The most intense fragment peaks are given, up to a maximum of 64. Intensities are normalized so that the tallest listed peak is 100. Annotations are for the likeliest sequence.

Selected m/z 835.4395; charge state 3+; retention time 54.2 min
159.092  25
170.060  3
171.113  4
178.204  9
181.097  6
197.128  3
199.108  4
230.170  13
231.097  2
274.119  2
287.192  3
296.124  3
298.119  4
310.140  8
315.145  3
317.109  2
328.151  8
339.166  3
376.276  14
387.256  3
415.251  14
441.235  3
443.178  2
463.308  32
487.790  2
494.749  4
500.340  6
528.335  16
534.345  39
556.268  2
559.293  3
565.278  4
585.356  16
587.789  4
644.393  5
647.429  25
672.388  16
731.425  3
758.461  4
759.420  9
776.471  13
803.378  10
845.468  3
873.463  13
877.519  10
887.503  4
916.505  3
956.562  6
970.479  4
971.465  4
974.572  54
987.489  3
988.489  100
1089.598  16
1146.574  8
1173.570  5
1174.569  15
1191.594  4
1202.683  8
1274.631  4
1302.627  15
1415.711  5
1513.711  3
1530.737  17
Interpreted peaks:
* 376.276 = y1
* 463.308 = y2
* 534.345 = y3
* 647.429 = y4
* 776.471 = y5
* 877.519 = y6
* 974.572 = y7
* 487.790 = y7^2
* 1089.598 = y8
* 1202.683 = y9
* 287.192 = b1
* 415.251 = b2
* 528.335 = b3
* 585.356 = b4
* 672.388 = b5
* 759.420 = b6
* 873.463 = b7
* 988.489 = b8
* 1174.569 = b9
* 1302.627 = b10
* 1415.711 = b11
* 1530.737 = b12
* 758.461 = y5-18
* 956.562 = y7-18
* 970.479 = b8-18
* 971.465 = b8-17
* 1513.711 = b12-17
* 387.256 = a2
* 500.340 = a3
* 644.393 = a5
* 731.425 = a6
* 845.468 = a7
* 1146.574 = a9
* 1274.631 = a10
* 171.113 = int(LG)
* 181.097 = int(PT-18)
* 199.108 = int(PT)
* 231.097 = int(TE)
* 310.140 = int(PTE-18)
* 315.145 = int(WQ)
* 317.109 = int(SND)
* 328.151 = int(PTE)
* 441.235 = int(PTEL)
* 443.178 = int(DPTE)
* 159.092 = immonium W
* 230.170 = whole tag
Match: [+229.1629]-GQLGSSNDWQLDPTELASK[+229.1629] (99%)
Molecular formula: C103[13C]8H176N26[15N]2O37 | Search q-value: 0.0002 | Precursor neutral mass: 2503.297 Da | Stretches of unproven order: none

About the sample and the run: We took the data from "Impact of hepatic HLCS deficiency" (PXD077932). This one is from Mus musculus. Sample conditions: run type: fraction series; material: liver; genotype: Hlcs floxed; time: 24 h fasted; tmt mix: eGFP-injected control and iCre-injected Hlcs liver knockout; fraction: 2. Enzyme used for proteolysis: trypsin. MS instrument: Orbitrap Fusion Lumos | fragmentation: HCD.